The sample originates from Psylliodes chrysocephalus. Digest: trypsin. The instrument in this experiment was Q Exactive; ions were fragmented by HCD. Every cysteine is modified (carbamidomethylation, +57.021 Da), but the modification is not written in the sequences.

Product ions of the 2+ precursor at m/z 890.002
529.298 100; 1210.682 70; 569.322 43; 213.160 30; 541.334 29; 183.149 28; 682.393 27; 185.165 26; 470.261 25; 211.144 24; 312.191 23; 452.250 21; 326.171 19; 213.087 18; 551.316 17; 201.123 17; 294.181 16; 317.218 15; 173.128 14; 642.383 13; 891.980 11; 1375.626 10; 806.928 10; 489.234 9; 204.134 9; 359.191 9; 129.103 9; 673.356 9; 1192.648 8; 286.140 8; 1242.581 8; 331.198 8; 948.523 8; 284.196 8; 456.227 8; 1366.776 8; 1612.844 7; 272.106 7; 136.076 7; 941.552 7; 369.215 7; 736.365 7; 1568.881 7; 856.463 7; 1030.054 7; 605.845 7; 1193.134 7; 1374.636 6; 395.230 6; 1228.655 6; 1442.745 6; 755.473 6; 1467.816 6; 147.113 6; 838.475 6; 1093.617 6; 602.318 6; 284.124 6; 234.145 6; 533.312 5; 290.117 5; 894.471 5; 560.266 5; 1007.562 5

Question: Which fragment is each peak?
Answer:
* 147.113 = y1
* 204.134 = y2
* 317.218 = y3
* 529.298 = y5
* 642.383 = y6
* 755.473 = y7
* 941.552 = y8
* 1210.682 = y11
* 605.845 = y11^2
* 1366.776 = y13
* 1467.816 = y14
* 1568.881 = y15
* 211.144 = b2
* 312.191 = b3
* 470.261 = b5
* 129.103 = y1-H2O
* 294.181 = b3-H2O
* 395.230 = b4-H2O
* 452.250 = b5-H2O
* 551.316 = b6-H2O
* 183.149 = a2
* 284.196 = a3
* 213.087 = int. PD
* 286.140 = int. DIG
* 326.171 = int. IPD
* 359.191 = int. TTGV
* 369.215 = int. VPTA
* 456.227 = int. PTAW
* 682.393 = int. PTAWLI

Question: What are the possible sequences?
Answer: PLTTGVPTAWLIPDIGK
Conf.: 99%